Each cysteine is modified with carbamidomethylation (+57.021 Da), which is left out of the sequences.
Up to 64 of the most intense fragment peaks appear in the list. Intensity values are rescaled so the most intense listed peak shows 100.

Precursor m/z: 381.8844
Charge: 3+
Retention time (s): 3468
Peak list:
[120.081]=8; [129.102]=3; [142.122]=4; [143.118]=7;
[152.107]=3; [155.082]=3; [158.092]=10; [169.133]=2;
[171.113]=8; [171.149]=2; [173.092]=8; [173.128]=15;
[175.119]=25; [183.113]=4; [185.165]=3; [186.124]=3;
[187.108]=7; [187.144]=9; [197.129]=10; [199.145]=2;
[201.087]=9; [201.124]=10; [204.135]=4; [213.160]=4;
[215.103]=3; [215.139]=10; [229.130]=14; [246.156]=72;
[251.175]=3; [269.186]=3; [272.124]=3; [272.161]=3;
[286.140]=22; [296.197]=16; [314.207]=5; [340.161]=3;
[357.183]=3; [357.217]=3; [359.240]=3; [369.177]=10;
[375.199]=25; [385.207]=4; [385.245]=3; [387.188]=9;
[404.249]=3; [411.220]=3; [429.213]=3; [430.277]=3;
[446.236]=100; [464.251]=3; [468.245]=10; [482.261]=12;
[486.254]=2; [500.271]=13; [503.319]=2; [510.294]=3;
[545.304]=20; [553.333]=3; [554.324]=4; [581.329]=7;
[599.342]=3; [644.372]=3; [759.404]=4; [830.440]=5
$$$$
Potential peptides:
1. LTVADVVAEAR | 0.99
Molecular formula: C49H86N14O17
Theoretical neutral mass: 1142.6295 Da
Explained intensity: 83%
Backbone bonds with an ion: 9 of 10
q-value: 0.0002
Protein: Uncharacterized protein Rv1993c (Rv1993c, P9WLP5)
Location: 63-73
Precursor neutral mass: 1142.631 Da
Marked peaks: 446.236 = y4 | 246.156 = y2 | 375.199 = y3 | 175.119 = y1 | 286.140 = internal VAD | 545.304 = y5 | 296.197 = b3-H2O | 173.128 = internal TV-CO | 229.130 = y2-NH3 | 500.271 = b5 | 482.261 = b5-H2O | 158.092 = y1-NH3 | 201.124 = internal TV | 215.139 = b2 | 197.129 = b2-H2O | 387.188 = internal TVAD | 187.144 = a2 | 201.087 = internal AE | 173.092 = internal AE-CO | 171.113 = internal VA | 581.329 = b6-H2O | 187.108 = internal DV-CO | 143.118 = internal VA-CO | 830.440 = y8 | 314.207 = b3 | 183.113 = internal TV-H2O | 759.404 = y7 | 385.207 = internal VADV | 644.372 = y6 | 429.213 = y4-NH3 | 272.124 = internal AEA | 215.103 = internal DV | 272.161 = internal TVA | 357.183 = y3-H2O | 599.342 = b6 | 385.245 = b4 | 171.149 = internal VV-CO | 199.145 = internal VV

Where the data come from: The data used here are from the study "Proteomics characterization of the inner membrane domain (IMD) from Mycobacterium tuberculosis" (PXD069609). Organism(s): Mycobacterium tuberculosis TBR27. Membrane fractions pelleted, SDS-PAGE short run, in-gel trypsin digestion; nanoLC on C18 column, 150 min gradient, Q Exactive DDA, HCD. Sample details: material: inner membrane domain fraction; medium: Middlebrook 7H9 with OADC. Cleaved with trypsin. For these measurements the instrument was Q Exactive.